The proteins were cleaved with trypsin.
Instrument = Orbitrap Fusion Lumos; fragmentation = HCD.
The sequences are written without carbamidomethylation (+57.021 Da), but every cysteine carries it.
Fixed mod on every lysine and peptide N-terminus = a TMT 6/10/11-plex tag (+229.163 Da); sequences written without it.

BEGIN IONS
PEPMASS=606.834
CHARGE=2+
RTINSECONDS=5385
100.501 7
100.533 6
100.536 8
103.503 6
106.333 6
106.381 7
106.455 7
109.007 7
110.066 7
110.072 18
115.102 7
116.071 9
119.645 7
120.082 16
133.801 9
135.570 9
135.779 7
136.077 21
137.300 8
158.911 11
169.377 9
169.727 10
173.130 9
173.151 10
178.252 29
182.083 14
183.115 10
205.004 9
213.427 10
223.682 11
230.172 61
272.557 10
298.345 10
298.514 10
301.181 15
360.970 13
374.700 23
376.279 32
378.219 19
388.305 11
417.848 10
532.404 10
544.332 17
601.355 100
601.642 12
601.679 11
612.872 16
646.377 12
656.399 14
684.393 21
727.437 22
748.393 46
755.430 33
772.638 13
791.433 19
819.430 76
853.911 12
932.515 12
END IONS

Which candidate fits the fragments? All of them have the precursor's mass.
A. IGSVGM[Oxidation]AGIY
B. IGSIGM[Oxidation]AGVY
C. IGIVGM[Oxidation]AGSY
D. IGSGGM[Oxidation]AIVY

D, that is, IGSGGM[Oxidation]AIVY. The matched b and y ions number 1 for A, 2 for B, 1 for C and 6 for D.

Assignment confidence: 99%
Ion assignments: [(601.355, "b5"), (819.430, "b7"), (230.172, "whole tag"), (748.393, "b6"), (755.430, "b7-CH4SO"), (684.393, "b6-CH4SO"), (136.077, "imm(Y)"), (791.433, "a7"), (544.332, "b4"), (182.083, "y1"), (932.515, "b8")]